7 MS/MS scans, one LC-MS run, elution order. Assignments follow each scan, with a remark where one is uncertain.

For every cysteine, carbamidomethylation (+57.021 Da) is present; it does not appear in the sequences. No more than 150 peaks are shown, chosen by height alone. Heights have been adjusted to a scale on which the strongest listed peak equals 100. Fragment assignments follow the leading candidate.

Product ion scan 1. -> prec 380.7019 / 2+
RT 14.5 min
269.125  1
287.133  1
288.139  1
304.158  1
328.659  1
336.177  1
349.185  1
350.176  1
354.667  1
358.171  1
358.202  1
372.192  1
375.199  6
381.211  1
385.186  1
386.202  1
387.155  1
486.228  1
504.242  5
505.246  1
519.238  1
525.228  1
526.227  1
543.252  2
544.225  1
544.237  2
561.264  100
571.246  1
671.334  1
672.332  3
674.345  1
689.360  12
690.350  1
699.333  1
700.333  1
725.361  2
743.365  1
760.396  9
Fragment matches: 304.158 y2, 375.199 y3, 504.242 y4, 561.264 y5, 689.360 y6, 386.202 b4, 287.133 y2-NH3, 358.171 y3-NH3, 486.228 y4-H2O, 543.252 y5-H2O, 544.237 y5-NH3, 671.334 y6-H2O, 672.332 y6-NH3, 336.177 y6-H2O(2+), 372.192 p-NH3(2+), 760.396 p, 505.246 y4 M+1
Rank 1: AKGEAER (near certain, 98%)
Neutral mass: 759.389 Da

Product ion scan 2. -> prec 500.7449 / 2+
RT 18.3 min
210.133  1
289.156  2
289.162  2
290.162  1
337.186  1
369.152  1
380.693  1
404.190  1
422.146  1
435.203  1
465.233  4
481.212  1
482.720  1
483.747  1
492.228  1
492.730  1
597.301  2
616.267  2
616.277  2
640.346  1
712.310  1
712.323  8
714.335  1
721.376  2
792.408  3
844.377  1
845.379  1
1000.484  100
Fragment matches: 289.162 y2, 404.190 y3, 616.267 y5, 597.301 b5, 712.323 b6, 492.228 p-NH3(2+), 1000.484 p, 492.730 p-NH3(2+) M+1
Rank 1: VERPDDNR (likely, 70%); alternatively another sequence or form (long shot, 30%)
Neutral mass: 999.475 Da

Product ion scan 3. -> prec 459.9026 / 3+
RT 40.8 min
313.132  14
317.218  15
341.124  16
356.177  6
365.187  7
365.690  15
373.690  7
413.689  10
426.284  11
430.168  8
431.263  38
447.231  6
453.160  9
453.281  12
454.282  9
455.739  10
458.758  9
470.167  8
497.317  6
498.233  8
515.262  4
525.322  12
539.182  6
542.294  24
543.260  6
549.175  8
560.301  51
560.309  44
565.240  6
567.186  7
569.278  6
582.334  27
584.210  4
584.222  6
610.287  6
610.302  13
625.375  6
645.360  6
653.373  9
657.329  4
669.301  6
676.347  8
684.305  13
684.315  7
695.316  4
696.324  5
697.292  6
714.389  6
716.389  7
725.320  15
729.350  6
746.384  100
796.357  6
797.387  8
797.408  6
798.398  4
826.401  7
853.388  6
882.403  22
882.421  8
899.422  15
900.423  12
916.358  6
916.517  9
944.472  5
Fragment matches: 447.231 y3, 610.302 y4, 725.320 y5, 796.357 y6, 853.388 y7, 525.322 b5, 582.334 b6, 653.373 b7, 497.317 a5, 625.375 a7
Rank 1: TRPVAGADYWNK (likely, 80%); alternatively another sequence or form (long shot, 20%)
Neutral mass: 1376.686 Da

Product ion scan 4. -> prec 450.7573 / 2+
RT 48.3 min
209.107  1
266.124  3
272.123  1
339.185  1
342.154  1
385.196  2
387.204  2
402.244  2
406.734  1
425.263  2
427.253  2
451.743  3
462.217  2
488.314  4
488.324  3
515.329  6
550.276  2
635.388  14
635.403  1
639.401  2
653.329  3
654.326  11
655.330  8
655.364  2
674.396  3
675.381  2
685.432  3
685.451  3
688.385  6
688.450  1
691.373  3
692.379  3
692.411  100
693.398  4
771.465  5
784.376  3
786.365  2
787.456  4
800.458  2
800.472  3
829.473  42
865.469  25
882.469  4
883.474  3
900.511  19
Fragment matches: 488.324 y4, 635.388 y5, 692.411 y6, 829.473 y7, 209.107 b2, 266.124 b3, 674.396 y6-H2O, 675.381 y6-NH3, 900.511 p
Rank 1: AHGFSILR (toss-up, 60%); alternatively another sequence or form (toss-up, 40%)
Neutral mass: 899.500 Da

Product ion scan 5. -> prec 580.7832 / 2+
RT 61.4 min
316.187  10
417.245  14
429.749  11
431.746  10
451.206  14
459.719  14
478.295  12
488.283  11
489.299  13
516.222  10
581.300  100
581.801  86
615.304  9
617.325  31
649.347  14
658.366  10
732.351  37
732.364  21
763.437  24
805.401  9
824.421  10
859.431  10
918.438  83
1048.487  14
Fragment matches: 417.245 y3, 488.283 y4, 617.325 y5, 732.351 y6, 918.438 y7, 459.719 y7(2+), 451.206 y7-NH3(2+)
Rank 1: IEWDEALER (very likely, 95%)
Neutral mass: 1159.552 Da

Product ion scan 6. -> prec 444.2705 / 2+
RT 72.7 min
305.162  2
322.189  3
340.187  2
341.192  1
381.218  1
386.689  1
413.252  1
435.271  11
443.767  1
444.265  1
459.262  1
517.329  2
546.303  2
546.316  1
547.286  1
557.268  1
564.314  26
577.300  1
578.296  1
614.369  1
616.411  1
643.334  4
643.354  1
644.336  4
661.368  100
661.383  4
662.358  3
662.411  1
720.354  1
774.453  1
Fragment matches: 322.189 y2, 435.271 y3, 564.314 y4, 661.368 y5, 774.453 y6, 305.162 y2-NH3, 546.303 y4-H2O, 547.286 y4-NH3, 643.354 y5-H2O, 340.187 LPE internal, 341.192 LPE internal M+1
Rank 1: LLPELFR (very likely, 95%)
Neutral mass: 886.526 Da

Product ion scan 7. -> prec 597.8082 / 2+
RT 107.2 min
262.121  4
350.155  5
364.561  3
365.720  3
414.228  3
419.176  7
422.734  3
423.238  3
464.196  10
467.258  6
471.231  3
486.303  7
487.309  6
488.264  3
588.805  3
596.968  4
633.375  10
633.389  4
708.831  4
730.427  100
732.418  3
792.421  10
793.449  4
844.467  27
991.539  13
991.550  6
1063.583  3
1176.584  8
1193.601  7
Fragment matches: no assignments
Rank 1: no peptide assigned
Neutral mass: 1193.602 Da

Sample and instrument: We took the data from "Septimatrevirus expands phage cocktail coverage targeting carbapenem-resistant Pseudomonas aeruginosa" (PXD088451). Cleaved with trypsin. MS used: timsTOF HT.